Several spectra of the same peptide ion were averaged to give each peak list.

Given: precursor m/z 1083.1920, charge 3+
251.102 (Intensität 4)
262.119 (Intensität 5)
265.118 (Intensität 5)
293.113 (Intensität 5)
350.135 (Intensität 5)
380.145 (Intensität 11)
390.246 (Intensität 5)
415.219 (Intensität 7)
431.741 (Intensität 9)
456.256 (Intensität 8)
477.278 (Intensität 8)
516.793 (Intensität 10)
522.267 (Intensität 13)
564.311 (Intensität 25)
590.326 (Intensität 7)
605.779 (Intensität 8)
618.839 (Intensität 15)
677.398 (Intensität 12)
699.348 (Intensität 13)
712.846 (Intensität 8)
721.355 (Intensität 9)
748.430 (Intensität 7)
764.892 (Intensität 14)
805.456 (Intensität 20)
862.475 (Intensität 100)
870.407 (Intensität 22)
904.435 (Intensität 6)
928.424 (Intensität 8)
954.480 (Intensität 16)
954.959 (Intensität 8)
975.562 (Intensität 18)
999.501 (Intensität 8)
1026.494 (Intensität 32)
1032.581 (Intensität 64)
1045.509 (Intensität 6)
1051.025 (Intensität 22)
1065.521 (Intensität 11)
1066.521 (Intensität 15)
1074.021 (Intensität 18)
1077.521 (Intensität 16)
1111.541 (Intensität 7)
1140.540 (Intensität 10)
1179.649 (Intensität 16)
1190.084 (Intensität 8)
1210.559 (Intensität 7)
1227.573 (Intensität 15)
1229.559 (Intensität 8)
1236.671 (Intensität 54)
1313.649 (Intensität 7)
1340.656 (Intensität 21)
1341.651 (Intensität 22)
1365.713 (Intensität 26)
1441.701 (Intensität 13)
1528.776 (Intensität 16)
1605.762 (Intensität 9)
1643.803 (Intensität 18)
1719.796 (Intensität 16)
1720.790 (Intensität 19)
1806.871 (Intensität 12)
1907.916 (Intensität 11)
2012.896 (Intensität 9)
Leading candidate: DALRQNGDGVGGSITYDYEGFGIGGAISSSKR (confidence 99%)
Modified residues: none
Monoisotopic mass: 3246.5541 Da
Protein match: Outer membrane porin C (ompC, P06996)
Position in protein: 192-223
Matched peaks:
* 262.119 = internal GFG
* 265.118 = internal TY
* 293.113 = internal YE
* 350.135 = internal YEG
* 380.145 = internal TYD
* 390.246 = y3
* 431.741 = y9++
* 456.256 = b4
* 477.278 = y4
* 516.793 = y11++
* 564.311 = y5
* 590.326 = y12++
* 605.779 = b13-NH3++
* 618.839 = y13++
* 677.398 = y6
* 712.846 = b15-NH3++
* 721.355 = b15++
* 748.430 = y7
* 764.892 = y15++
* 805.456 = y8
* 862.475 = y9
* 870.407 = b8
* 975.562 = y10
* 1026.494 = b10
* 1032.581 = y11
* 1045.509 = y20-H2O++
* 1074.021 = y21-H2O++
* 1077.521 = parent-NH3+++
* 1111.541 = y22++
* 1140.540 = b12
* 1179.649 = y12
* 1227.573 = b13
* 1236.671 = y13
* 1340.656 = b14
* 1341.651 = b14 isotope
* 1365.713 = y14
* 1441.701 = b15
* 1528.776 = y15
* 1643.803 = y16
* 1719.796 = b17
* 1720.790 = b17 isotope
* 1806.871 = y17
* 1907.916 = y18

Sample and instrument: The specimen is from Escherichia coli. MS2 fragmentation method: HCD.